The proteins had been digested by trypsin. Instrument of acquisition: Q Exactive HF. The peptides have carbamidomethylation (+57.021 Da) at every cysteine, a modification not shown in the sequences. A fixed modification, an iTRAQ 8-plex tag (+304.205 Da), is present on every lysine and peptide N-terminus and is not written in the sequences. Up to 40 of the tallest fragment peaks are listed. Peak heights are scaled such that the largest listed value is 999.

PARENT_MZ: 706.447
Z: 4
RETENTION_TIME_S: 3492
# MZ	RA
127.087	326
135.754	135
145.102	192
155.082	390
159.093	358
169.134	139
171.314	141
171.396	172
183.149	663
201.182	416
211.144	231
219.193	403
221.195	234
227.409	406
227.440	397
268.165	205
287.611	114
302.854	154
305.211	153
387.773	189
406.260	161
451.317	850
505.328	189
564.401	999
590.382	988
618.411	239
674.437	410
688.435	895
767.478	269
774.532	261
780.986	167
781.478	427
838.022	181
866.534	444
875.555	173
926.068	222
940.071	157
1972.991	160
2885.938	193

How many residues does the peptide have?
The peptide has 17 residues.

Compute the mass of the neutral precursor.
2821.759 Da, calculated as (m/z − 1.00728) × 4.

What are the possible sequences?
TVIEKPVWLGFLGPIIK - 99%

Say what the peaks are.
127.087 is internal GP-CO; 155.082 is internal GP; 159.093 is imm. W; 183.149 is internal PI-CO; 211.144 is internal PI; 268.165 is internal LGP; 305.211 is tag ion; 387.773 is y4++; 406.260 is b1+; 451.317 is y1+; 505.328 is b2+; 564.401 is y2+; 590.382 is b5++; 618.411 is b3+; 688.435 is b7++; 774.532 is y4+; 781.478 is b8++; 838.022 is b9++; 866.534 is b10++; 940.071 is b11++

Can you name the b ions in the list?
b1, b2, b3, b5, b7, b8, b9, b10 and b11.

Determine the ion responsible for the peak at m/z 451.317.
m/z 451.317 represents y1+, namely the last residue (K), charge 1+.

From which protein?
Ceruloplasmin (CP, A0A452EK60), residues 82 to 98; number of other genes with the same peptide: 6.